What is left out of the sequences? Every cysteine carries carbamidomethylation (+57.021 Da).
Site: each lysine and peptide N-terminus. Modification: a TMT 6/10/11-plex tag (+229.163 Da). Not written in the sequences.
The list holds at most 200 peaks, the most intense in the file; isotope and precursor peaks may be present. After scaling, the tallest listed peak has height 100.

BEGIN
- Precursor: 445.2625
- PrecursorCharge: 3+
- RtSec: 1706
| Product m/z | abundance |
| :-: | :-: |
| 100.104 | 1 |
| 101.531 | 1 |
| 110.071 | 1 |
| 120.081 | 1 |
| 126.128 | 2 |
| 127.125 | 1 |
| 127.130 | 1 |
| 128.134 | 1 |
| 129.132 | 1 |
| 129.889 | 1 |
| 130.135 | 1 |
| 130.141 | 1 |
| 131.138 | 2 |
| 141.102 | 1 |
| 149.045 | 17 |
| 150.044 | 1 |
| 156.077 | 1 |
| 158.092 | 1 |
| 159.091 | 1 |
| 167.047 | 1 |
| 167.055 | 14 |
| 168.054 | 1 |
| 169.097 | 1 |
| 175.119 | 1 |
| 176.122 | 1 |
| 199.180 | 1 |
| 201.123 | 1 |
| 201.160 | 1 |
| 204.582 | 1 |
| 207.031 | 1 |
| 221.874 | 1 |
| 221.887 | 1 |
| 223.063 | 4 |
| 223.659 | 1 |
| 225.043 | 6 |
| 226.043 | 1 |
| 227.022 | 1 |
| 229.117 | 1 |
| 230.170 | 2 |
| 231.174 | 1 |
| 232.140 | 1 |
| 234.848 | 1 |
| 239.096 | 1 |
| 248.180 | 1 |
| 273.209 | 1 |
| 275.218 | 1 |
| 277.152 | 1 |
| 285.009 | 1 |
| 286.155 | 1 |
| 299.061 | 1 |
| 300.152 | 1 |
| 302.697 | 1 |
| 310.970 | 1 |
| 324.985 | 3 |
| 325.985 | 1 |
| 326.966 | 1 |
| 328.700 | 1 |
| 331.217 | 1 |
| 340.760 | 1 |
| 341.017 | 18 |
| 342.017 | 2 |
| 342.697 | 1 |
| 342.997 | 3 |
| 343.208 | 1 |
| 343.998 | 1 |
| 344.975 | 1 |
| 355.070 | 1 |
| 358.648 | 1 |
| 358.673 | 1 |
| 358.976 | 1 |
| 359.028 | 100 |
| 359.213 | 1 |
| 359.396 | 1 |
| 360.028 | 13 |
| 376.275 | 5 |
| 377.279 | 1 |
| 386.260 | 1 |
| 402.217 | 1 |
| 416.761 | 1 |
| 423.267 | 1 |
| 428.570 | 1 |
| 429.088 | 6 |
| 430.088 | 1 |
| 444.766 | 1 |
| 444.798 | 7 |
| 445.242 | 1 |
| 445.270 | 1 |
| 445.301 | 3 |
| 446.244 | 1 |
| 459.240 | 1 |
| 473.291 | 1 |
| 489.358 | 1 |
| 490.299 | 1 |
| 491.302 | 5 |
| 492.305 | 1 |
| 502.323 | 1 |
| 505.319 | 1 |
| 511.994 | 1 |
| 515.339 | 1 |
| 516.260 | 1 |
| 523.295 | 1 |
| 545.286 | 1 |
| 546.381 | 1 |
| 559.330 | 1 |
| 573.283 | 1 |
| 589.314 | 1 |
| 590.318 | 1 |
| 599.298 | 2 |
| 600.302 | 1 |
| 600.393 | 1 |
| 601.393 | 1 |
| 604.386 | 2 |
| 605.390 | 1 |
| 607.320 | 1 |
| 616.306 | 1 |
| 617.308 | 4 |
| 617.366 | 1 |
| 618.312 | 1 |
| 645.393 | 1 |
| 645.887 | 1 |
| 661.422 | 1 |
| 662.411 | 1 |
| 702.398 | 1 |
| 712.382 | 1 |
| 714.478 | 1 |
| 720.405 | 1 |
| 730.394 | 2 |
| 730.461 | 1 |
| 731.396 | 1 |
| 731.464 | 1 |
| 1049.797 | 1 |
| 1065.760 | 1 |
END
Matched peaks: reporter at 126.128; reporter at 127.125; reporter at 127.130; reporter at 128.134; reporter at 129.132; reporter at 130.135; reporter at 130.141; reporter at 131.138; tag ion at 230.170; tag ion 13C at 231.174; y3²⁺ at 302.697; y1 at 376.275; y1 13C at 377.279; b2 at 402.217; b3 at 459.240; y2-H2O at 473.291; y2 at 491.302; y2 13C at 492.305; b4 at 516.260; a5 at 589.314; a5 13C at 590.318; b5-H2O at 599.298; b5-H2O 13C at 600.302; y3 at 604.386; y3 13C at 605.390; b5 at 617.308; b5 13C at 618.312; a6 at 702.398; b6-H2O at 712.382; b6 at 730.394; b6 13C at 731.396
Assignment: GDGGTLLDK
Confidence: good
Formula: C52[13C]8H102N12[15N]2O19 | Calculated monoisotopic mass: 1332.7655 Da | Intensity explained: 15% | Cleavages seen: 7 of 8 | Protein: succinate dehydrogenase (DQK91_19490, A0A6P1ZEP4) | Location: 274-282 | Taxon: Oceanidesulfovibrio marinus | Measured neutral mass: 1332.766 Da

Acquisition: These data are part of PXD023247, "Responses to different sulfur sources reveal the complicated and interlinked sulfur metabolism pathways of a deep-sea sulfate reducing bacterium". Sample origin: Oceanidesulfovibrio marinus. Conditions of this sample: run type: fraction series; strain: CS1; material: cells. The proteins had been digested by trypsin. The fragmentation method was HCD, and the measurements were made on Q Exactive Plus.